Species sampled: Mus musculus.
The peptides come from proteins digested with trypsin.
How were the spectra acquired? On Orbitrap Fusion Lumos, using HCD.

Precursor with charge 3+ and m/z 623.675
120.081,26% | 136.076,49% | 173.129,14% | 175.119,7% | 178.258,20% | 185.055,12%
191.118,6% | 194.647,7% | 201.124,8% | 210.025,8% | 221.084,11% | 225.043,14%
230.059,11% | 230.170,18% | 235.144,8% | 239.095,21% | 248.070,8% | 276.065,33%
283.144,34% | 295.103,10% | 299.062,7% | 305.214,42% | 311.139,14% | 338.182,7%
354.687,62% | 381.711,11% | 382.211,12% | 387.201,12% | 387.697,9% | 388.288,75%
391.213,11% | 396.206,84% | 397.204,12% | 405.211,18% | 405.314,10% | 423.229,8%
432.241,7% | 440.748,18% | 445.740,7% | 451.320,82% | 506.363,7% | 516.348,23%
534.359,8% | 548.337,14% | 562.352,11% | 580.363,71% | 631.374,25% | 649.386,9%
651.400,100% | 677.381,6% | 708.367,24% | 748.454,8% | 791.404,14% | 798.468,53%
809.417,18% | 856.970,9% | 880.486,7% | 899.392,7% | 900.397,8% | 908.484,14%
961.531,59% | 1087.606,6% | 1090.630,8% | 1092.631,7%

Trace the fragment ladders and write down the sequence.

Precursor at m/z 623.675 and 3+, hence neutral mass 1868.003 Da.

y series, C-terminal end first, starting from the mass of water plus a proton (19.018):
y1 451.320: +432.302 = K(+304.21)
y2 580.363: +129.043 = E
y3 651.400: +71.037 = A
y4 798.468: +147.068 = F
y5 961.531: +163.063 = Y
The last y ion falls 907.48 short of MH+, which corresponds to an unassigned stretch

From the N-terminus, the b series, with one proton (1.007) as its origin:
b2 276.065: +275.058 = a gap (could be C(+57.02) + D, in either order)
b3 708.367: +432.302 = K(+304.21)
b4 809.417: +101.050 = T
b5 908.484: +99.067 = V

Together the steps give <gap 275.058>K(+304.21)TVYFAEK(+304.21), with each open stretch written as its mass.

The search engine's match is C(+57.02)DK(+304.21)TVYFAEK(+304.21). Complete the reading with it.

275.058 Da is C(+57.02)D, whose residues add up to 275.058.
Total: 1868.000 Da calculated, 1868.003 Da from the precursor.

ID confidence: 99%
Annotation: 120.08 is immonium F | 136.08 is immonium Y | 173.13 is int TV-CO | 201.12 is int TV | 248.07 is a2 | 276.07 is b2 | 283.14 is int YF-CO | 305.21 is tag ion | 311.14 is int YF | 354.69 is b3 2+ | 396.21 is b4-H2O 2+ | 405.21 is b4 2+ | 445.74 is b5-H2O 2+ | 451.32 is y1 | 506.36 is int K(+304.21)T-CO | 516.35 is int K(+304.21)T-H2O | 534.36 is int K(+304.21)T | 548.34 is int DK(+304.21) | 562.35 is y2-H2O | 580.36 is y2 | 631.37 is int DK(+304.21)T-H2O | 649.39 is int DK(+304.21)T | 651.40 is y3 | 708.37 is b3 | 748.45 is int DK(+304.21)TV | 791.40 is b4-H2O | 798.47 is y4 | 809.42 is b4 | 880.49 is a5 | 908.48 is b5 | 961.53 is y5